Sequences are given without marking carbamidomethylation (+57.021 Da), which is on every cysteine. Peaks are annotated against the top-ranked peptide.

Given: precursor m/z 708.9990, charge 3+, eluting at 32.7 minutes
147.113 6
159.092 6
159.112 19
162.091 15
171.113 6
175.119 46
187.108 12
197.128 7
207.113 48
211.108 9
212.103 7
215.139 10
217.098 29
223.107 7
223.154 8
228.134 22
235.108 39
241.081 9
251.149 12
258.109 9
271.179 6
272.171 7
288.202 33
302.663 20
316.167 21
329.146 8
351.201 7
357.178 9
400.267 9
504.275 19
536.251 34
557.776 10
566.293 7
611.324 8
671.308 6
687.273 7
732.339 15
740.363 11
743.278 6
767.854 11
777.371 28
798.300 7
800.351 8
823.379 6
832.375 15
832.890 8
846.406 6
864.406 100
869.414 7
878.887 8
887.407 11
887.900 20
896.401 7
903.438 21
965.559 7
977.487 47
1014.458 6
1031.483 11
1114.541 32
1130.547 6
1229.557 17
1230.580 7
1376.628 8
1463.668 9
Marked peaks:
175.12 → y(1) +R
288.20 → y(2) +L
504.28 → y(4) +SE
777.37 → y(7) +GSE
864.41 → y(8) +S
977.49 → y(9) +L
1114.54 → y(10) +H
557.78 → y(10)^2
1229.56 → y(11) +D
1376.63 → y(12) +F
1463.67 → y(13) +S
732.34 → y(13)^2
767.85 → y(14)^2 +A
832.38 → y(15)^2 +E
235.11 → b(2) +FS
896.40 → b(8)
271.18 → y(2)-17
846.41 → y(8)-18
823.38 → y(15)-18^2
887.41 → y(16)-18^2
887.90 → y(16)-17^2
217.10 → b(2)-18
316.17 → b(3)-18
207.11 → a(2)
159.11 → int SV-28
187.11 → int SV
223.15 → int HL-28
228.13 → int VQ
251.15 → int HL
258.11 → int QE
329.15 → int QEA
357.18 → int VQE
Candidate peptides:
1. FSVQEASFDHLSGSESELR (99%)
PTMs: none
Formula: C91H137N25O34
Precursor mass error: -0.4 ppm
Backbone bonds with an ion: 13 of 18
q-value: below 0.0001
Source protein: Programmed cell death 6 interacting protein (EmuJ_000997550, A0A068YG08)
Protein positions: 511-529
Species: Echinococcus multilocularis
Precursor neutral mass: 2123.975 Da

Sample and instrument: The sample was sourced from Echinococcus multilocularis. Sample conditions: material: metacestode vesicle tissue; method: nanoLC C18, Q Exactive, data-dependent label-free. Peptides were produced with trypsin as the protease. Precursors were fragmented using HCD.